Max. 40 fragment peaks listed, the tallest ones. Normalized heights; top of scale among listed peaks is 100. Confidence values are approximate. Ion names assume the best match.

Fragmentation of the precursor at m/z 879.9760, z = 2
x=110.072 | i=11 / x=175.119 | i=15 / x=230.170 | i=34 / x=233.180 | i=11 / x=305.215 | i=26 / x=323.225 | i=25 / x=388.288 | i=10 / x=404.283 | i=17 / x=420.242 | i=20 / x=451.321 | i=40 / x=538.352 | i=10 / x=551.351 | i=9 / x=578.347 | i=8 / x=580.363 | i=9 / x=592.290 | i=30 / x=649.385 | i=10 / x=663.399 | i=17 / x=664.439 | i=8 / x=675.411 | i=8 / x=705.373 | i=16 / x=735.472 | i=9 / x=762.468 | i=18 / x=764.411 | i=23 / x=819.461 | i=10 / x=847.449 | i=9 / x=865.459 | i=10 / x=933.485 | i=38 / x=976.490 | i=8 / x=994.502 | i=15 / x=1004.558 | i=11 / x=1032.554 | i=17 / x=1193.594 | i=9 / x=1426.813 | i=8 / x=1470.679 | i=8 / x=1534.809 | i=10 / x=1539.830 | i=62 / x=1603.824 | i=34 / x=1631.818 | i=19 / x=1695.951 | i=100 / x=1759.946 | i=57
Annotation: 451.321 = y1 | 580.363 = y2 | 420.242 = b1 | 592.290 = b3 | 705.373 = b4 | 933.485 = b6 | 1032.554 = b7 | 663.399 = y3-CH4SO | 762.468 = y4-CH4SO | 1004.558 = a7 | 305.215 = tag ion
ID: (tmtpro)-DGDIIDVM(ox)EK(tmtpro) - confident
Formula: C63[13C]14H129N13[15N]4O26S | Theoretical neutral mass: 1757.9366 Da | Precursor mass error: +0.5 ppm | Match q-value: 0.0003 | Source protein: Sorbin and SH3 domain-containing protein 1 isoform X2 (SORBS1, A0A9F5IIA5) | Location: 713-722 | Protein's organism: Python bivittatus | Order not shown by the fragments: G2-D3, I5-D6

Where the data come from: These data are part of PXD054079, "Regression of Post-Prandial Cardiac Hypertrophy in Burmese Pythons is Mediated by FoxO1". The sample derives from Python bivittatus. Recorded for this sample: material: heart ventricle tissue; mixed: pooled feeding timepoints (TMT multiplex). Protease: trypsin. Run on Q Exactive HF-X. Multiply charged fragments may be listed at their singly charged m/z, since the data were charge-deconvoluted.